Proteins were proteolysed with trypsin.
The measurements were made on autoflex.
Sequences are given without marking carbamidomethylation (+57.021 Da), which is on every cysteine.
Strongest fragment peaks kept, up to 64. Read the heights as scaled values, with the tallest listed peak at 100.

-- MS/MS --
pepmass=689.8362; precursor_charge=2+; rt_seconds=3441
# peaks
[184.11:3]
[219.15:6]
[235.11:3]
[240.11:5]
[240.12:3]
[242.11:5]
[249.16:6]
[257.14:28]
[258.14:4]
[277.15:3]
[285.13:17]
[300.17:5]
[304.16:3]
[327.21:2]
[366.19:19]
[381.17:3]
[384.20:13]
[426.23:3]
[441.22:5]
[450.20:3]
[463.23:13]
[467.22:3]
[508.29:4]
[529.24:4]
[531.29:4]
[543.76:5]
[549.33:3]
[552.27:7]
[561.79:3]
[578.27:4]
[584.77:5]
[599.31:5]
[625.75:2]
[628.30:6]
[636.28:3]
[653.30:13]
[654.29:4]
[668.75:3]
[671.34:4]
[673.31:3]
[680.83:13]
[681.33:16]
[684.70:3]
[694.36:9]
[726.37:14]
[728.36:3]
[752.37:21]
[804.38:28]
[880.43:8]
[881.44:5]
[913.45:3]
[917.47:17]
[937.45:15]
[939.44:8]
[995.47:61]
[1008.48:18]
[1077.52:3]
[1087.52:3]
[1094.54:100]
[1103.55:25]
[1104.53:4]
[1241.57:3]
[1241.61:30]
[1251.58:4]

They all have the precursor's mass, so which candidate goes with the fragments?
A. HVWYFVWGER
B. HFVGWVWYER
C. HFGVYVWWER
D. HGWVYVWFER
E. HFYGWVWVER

B, peptide HFVGWVWYER. Per candidate, the matched b and y ions number 2 for A, 11 for B, 5 for C, 3 for D and 4 for E.

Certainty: near certain
Peaks accounted for:
257.14  a2+
285.13  b2+
304.16  y2+
366.19  b3-H2O+
384.20  b3+
441.22  b4+
450.20  y3-NH3+
467.22  y3+
636.28  y4-NH3+
653.30  y4+
680.83  parent-H2O++
681.33  parent-NH3++
726.37  b6+
752.37  y5+
995.47  y7+
1077.52  y8-NH3+
1094.54  y8+
1241.61  y9+